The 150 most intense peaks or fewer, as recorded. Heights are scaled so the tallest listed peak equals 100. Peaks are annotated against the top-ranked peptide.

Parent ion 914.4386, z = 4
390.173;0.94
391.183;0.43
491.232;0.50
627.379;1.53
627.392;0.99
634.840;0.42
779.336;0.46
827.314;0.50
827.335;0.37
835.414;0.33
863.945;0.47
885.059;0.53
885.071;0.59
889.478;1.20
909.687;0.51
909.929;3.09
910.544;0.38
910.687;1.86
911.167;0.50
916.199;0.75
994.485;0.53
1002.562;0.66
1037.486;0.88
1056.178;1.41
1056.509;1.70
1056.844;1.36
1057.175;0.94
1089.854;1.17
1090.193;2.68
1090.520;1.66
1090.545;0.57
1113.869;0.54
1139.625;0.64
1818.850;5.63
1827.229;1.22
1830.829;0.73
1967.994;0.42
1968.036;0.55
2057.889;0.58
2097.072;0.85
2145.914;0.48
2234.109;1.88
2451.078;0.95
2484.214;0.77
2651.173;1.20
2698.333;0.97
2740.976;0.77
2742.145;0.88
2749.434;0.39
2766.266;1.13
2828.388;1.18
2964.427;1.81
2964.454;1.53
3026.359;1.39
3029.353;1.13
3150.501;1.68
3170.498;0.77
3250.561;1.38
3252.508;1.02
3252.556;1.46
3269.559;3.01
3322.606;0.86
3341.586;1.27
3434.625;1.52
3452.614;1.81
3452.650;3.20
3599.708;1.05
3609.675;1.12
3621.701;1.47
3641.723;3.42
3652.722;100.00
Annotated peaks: none made
Putative peptide: unidentified
Neutral mass: 3653.725 Da

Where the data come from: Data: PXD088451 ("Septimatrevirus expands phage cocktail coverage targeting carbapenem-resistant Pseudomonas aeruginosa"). enzyme=trypsin. The measurements were made on timsTOF HT.